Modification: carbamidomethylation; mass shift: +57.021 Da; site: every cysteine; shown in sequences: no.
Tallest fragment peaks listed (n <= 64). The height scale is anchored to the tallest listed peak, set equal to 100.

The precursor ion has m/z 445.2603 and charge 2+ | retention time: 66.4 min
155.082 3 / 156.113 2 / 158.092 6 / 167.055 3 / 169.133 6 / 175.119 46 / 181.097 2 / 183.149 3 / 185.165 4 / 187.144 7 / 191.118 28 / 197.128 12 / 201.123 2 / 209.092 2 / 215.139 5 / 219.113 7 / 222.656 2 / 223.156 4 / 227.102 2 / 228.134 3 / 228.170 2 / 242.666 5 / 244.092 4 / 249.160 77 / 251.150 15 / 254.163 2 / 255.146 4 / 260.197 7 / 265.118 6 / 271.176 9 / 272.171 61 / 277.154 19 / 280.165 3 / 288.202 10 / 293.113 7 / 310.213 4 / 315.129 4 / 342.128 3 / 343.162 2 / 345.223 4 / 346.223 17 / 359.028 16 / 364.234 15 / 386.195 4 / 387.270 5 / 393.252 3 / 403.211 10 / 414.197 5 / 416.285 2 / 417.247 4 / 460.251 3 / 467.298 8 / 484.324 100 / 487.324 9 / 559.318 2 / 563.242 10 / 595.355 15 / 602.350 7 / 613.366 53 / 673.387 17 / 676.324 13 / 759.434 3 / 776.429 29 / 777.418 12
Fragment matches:
- 175.119: y(1) +R
- 288.202: y(2) +I
- 387.270: y(3) +V
- 484.324: y(4) +P
- 242.666: y(4)^2
- 613.366: y(5) +E
- 776.429: y(6) +Y
- 277.154: b(2) +LY
- 158.092: y(1)-NH3
- 271.176: y(2)-NH3
- 467.298: y(4)-NH3
- 595.355: y(5)-H2O
- 249.160: a(2)
- 169.133: internal PV-CO
- 197.128: internal PV
- 209.092: internal EP-H2O
- 227.102: internal EP
- 265.118: internal YE-CO
- 293.113: internal YE
- 310.213: internal PVI
Peptide call: LYEPVIR
Posterior probability: 0.99
Could also be: -
PTMs: none
Chemical formula: C42H68N10O11
Calculated monoisotopic mass: 888.5069 Da
Error: -1.0 ppm
Backbone bonds with an ion: 6 of 6
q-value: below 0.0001
Source protein: Sarcosine oxidase, alpha subunit family (SPO1746, Q5LSM1)
Position in protein: 136-142
Protein's organism: Ruegeria pomeroyi
Stretches of unproven order: none
Another precursor seems to contribute: ESLVDGIR, charge 2, m/z 444.74; its peaks: y(3) 345.223, y(4) 460.251, y(5) 559.318, y(7) 759.434

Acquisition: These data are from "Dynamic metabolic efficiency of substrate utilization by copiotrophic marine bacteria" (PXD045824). Organisms in this study: Alteromonas macleodii and Ruegeria pomeroyi DSS-3. Digestion enzyme: trypsin. MS used: Orbitrap Fusion.